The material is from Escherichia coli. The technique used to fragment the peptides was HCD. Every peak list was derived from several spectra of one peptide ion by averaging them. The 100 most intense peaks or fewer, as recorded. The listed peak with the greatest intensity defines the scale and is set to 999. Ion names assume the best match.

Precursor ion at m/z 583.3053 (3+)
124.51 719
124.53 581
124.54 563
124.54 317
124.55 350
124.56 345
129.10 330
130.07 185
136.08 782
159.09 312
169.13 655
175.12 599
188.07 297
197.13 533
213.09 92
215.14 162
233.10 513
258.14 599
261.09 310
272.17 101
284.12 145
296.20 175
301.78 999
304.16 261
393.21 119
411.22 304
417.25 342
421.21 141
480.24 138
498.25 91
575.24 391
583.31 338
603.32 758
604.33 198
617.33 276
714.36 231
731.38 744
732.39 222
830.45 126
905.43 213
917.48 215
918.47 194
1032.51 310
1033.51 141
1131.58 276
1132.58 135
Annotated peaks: 136.08 [immonium Y] | 603.32 [y4+] | 731.38 [y5+] | 169.13 [int(PV-CO)] | 258.14 [b3+] | 175.12 [y1+] | 197.13 [int(PV)] | 417.25 [y3+] | 583.31 [p+++] | 159.09 [immonium W] | 1032.51 [y8+] | 411.22 [int(PVVD)] | 617.33 [b6+] | 1131.58 [y9+] | 304.16 [y2+] | 714.36 [y5-NH3+] | 732.39 [y5+ 13C] | 917.48 [y7+] | 604.33 [y4+ 13C] | 918.47 [y7+ 13C] | 296.20 [int(PVV)] | 421.21 [b4+] | 1033.51 [y8+ 13C] | 1132.58 [y9+ 13C] | 830.45 [y6+] | 393.21 [a4+] | 498.25 [int(PVVDS)]
Proposed peptide: SGLYPVVDSVQWIER
ID confidence: 99%
Modified residues: none; Theoretical neutral mass: 1746.8941 Da; Bonds covered: 11 of 14; Protein: Thiamine-phosphate synthase (thiE, P30137); Protein positions: 13-27; Species: Escherichia coli; Residues the ladder does not order: S1-L3, P5-V6